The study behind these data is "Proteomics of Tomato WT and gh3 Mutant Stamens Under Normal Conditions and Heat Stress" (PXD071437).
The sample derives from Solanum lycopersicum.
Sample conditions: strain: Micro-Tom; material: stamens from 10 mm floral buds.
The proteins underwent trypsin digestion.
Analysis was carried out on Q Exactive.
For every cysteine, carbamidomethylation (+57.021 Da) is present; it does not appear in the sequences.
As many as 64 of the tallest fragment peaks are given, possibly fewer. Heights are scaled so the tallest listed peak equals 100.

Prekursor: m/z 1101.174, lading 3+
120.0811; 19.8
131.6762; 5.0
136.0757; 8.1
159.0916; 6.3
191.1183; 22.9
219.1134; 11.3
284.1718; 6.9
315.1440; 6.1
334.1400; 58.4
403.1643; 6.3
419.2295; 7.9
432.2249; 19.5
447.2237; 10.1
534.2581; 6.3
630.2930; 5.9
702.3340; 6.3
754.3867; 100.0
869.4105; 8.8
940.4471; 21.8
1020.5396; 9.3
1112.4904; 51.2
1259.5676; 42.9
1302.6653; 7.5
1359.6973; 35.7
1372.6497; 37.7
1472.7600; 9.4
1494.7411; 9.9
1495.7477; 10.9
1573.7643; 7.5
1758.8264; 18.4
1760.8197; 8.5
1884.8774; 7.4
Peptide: AFDLSWQFYGDNVGETVLFGDADPNSATHK 0.90
PTMs: none; Chemical formula: C149H209N37O49; Share of listed intensity explained: 76%; Bond coverage: 12 of 29; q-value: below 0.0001; Source protein: Monodehydroascorbate reductase (AFRR, Q43497); Residues: 351-380; Organism: Solanum lycopersicum; Precursor neutral mass: 3300.500 Da
Matched peaks:
m/z 284.1718: y2
m/z 754.3867: y7
m/z 869.4105: y8
m/z 940.4471: y9
m/z 1112.4904: y11
m/z 1259.5676: y12
m/z 630.2930: y12^2
m/z 1372.6497: y13
m/z 1758.8264: y17
m/z 219.1134: b2
m/z 334.1400: b3
m/z 447.2237: b4
m/z 534.2581: b5
m/z 191.1183: a2
m/z 419.2295: a4
m/z 315.1440: int(WQ)
m/z 120.0811: F immonium
m/z 136.0757: Y immonium
m/z 159.0916: W immonium